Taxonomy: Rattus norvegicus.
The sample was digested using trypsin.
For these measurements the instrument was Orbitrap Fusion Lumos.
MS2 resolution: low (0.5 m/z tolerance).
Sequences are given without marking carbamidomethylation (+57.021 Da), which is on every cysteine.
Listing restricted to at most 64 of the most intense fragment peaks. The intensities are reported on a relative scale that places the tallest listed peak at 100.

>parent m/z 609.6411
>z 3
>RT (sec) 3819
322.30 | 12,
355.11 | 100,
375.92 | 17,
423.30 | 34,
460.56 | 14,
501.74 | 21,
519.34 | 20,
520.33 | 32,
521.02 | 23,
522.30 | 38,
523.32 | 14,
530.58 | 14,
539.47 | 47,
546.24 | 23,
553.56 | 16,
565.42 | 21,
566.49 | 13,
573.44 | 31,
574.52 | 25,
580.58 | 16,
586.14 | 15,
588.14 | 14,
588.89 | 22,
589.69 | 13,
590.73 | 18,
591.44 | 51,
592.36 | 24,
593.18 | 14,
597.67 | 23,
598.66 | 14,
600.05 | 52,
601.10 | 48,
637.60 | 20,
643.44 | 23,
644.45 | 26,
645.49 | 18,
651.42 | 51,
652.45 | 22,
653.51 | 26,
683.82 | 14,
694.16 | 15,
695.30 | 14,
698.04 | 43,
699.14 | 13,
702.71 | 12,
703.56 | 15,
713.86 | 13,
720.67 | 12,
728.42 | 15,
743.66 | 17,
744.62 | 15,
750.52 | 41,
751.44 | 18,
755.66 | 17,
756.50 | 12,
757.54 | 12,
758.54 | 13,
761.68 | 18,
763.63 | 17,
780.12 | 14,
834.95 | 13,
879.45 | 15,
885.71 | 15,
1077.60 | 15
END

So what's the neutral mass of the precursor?
1825.901 Da, calculated as (m/z − 1.00728) × 3.

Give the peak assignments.
322.30 y2 | 375.92 y6(2+) | 423.30 y3 | 519.34 b5 | 522.30 y4 | 523.32 y4 iso1 | 539.47 b9(2+) | 588.89 b10(2+) | 590.73 y9(2+) | 651.42 y5 | 652.45 y5 iso1 | 653.51 b11(2+) | 728.42 y11(2+) | 750.52 y6 | 751.44 y6 iso1 | 879.45 y7 | 1077.60 b9

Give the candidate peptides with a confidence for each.
TKAAFENWEVEVTFR (99%)

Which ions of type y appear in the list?
y2, y3, y4, y5, y6, y7, y9 and y11.

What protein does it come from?
Protein ERGIC-53 (Lman1, Q62902), residues 105 to 119.

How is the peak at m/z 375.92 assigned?
It is y6(2+) at m/z 375.92: the last 6 residues (VEVTFR), charge 2+.